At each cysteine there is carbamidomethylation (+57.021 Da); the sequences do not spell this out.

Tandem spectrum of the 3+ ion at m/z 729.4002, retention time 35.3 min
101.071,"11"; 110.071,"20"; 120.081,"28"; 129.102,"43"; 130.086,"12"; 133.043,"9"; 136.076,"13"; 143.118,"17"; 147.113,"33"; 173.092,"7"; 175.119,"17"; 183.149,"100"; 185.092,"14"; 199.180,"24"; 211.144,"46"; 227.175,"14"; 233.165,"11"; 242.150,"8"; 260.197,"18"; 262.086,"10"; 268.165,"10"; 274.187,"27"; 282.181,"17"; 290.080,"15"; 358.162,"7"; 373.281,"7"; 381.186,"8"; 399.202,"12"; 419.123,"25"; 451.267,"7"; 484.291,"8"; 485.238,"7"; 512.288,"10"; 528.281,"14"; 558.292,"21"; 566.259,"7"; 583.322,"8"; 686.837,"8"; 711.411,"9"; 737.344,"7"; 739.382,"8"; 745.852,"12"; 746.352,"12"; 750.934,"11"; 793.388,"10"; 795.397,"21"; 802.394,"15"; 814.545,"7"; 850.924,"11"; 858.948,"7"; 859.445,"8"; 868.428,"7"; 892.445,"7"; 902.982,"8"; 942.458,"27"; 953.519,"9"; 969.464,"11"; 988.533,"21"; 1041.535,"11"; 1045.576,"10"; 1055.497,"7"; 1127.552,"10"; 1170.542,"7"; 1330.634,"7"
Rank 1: PLATSTDHGHNLQTVQLLIK
How sure: almost certain
PTMs: none
Calculated mass: 2185.1855 Da
Error: -3.1 ppm
Matched intensity: 39%
Bond coverage: 9 of 19
Protein: Spectrin beta chain, non-erythrocytic 1 (SPTBN1, Q01082)
Taxon: Homo sapiens
Measured neutral mass: 2185.179 Da
Assignments: 101.071 = imm Q, 110.071 = imm H, 129.102 = y_1-18, 130.086 = y_1-17, 147.113 = y_1, 183.149 = a_2, 211.144 = b_2, 260.197 = y_2, 282.181 = b_3, 373.281 = y_3, 566.259 = b_11^2, 686.837 = b_13^2, 750.934 = y_13^2, 814.545 = y_7, 850.924 = b_16^2, 988.533 = y_18^2

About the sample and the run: The specimen is from Homo sapiens. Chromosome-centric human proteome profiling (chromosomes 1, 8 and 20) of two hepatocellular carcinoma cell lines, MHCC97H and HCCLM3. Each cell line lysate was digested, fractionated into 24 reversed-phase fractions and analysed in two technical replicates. Sample conditions: run type: fraction series; strain: MHCC97H; material: cells; health: hepatocellular carcinoma; method: Q Exactive, data-dependent LC-MS/MS. Fragmentation by HCD.